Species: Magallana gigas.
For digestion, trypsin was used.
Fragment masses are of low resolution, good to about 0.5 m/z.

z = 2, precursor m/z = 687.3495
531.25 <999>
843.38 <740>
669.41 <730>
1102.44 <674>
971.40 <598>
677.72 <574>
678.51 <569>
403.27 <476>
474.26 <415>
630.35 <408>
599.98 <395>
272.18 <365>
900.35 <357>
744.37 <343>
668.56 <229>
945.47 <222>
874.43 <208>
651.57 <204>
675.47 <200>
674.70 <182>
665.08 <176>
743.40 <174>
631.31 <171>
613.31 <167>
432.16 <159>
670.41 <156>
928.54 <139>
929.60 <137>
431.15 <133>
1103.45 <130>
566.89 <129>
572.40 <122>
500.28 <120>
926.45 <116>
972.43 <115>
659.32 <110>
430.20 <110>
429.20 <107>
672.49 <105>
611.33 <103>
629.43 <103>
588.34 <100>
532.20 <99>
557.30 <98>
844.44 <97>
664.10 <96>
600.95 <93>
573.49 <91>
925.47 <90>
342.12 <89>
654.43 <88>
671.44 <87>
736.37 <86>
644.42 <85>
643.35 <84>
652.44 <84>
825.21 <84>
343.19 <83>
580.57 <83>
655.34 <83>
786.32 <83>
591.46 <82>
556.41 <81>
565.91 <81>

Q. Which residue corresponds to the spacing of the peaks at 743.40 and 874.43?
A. The interval measures 131.03 and matches methionine (M), residue mass 131.04.

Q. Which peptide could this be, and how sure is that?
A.
1. DVDVAMLVGAMPR | 99%

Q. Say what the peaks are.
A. 272.18 y2, 403.27 y3, 429.20 b4, 474.26 y4, 500.28 b5, 531.25 y5, 532.20 y5+i, 613.31 y6-NH3 or b6-H2O, 630.35 y6, 743.40 y7, 744.37 b7, 843.38 b8, 844.44 b8+i, 874.43 y8, 900.35 b9, 945.47 y9, 971.40 b10, 972.43 b10+i, 1102.44 b11, 1103.45 b11+i

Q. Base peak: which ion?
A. m/z 531.25 is y5: the last 5 residues (GAMPR), charge 1+.

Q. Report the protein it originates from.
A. Malate dehydrogenase (CGI_10015642, K1PU26), residues 78 to 90; it is shared, with other genes numbering 1.